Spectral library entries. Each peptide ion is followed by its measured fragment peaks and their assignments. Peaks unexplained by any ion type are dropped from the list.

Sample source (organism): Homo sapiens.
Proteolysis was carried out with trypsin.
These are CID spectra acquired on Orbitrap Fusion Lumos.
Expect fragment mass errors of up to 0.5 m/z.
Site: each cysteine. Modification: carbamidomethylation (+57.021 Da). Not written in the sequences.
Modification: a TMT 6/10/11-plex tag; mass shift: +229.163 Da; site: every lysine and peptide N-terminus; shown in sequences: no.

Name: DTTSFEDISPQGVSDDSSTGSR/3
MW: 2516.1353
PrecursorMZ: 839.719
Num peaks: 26
507.26 8 y5
570.01 25 b8++
634.33 7 b4
646.76 65 y13++
690.66 68 y14++
709.47 9 y7
726.11 7 b11++
754.71 60 b12++
781.44 9 b5
803.87 32 b13++
804.49 100 y16++
824.40 13 y8
893.33 7 y9-H2O
910.45 10 b6
911.40 100 y9
912.34 50 y9 13C
1006.37 13 b17++
1010.48 7 y10
1025.46 28 b7
1026.48 18 b7 13C
1067.46 20 y11
1068.47 16 y11 13C
1138.55 62 b8
1225.55 63 b9
1292.56 26 y13
1379.59 13 y14
Probability correct: 0.99

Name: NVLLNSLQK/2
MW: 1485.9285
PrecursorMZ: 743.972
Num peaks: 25
316.23 7 a1
344.27 43 b1
376.26 30 y1
415.33 27 a2
443.31 56 b2
487.30 6 y2-NH3
504.42 28 y2
528.43 6 a3
556.40 76 b3
617.47 21 y3
669.48 57 b4
686.39 5 y4-H2O
704.46 36 y4
735.40 100 p-H2O++
783.51 30 b5
801.49 7 y5-NH3
818.51 74 y5
870.55 22 b6
931.62 76 y6
965.57 12 b7-H2O
983.62 20 b7
1044.68 83 y7
1111.61 29 b8
1112.66 6 b8 13C
1143.72 26 y8
Probability correct: 0.99